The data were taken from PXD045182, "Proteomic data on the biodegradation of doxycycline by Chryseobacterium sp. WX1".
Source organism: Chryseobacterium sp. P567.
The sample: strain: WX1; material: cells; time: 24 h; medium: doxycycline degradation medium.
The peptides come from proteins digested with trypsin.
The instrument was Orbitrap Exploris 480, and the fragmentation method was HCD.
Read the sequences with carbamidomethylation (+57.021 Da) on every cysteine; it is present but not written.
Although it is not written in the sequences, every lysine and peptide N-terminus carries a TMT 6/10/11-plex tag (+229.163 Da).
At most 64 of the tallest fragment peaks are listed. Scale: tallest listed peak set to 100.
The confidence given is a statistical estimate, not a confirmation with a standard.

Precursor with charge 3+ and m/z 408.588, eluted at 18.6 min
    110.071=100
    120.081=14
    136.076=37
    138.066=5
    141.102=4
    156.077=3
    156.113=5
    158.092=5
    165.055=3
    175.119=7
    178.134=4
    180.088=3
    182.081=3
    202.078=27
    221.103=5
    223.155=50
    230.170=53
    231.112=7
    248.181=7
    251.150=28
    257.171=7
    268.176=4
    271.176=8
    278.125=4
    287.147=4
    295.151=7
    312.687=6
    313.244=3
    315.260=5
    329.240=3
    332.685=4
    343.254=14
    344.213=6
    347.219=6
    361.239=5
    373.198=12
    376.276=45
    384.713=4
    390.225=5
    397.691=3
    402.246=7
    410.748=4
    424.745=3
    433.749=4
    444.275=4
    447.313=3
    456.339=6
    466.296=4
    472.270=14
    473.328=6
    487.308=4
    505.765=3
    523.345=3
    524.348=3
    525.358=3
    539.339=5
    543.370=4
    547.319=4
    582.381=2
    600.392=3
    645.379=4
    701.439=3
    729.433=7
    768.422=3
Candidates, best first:
1. IISGE[Dehydrated]HK (85%)
Mods: dehydration on E5; Molecular formula: C50[13C]8H96N12[15N]2O14; Calculated monoisotopic mass: 1222.7440 Da; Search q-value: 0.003; Precursor neutral mass: 1222.742 Da
Fragment assignments: 110.071 is Imm-H | 230.170 is cleaved tag | 257.171 is y2^2 | 312.687 is y3^2 | 315.260 is a1 | 332.685 is y4-NH3^2 | 343.254 is b1 | 376.276 is y1 | 384.713 is y5^2 | 424.745 is b6^2 | 456.339 is b2 | 525.358 is b3-H2O | 543.370 is b3 | 582.381 is b4-H2O | 600.392 is b4 | 768.422 is y5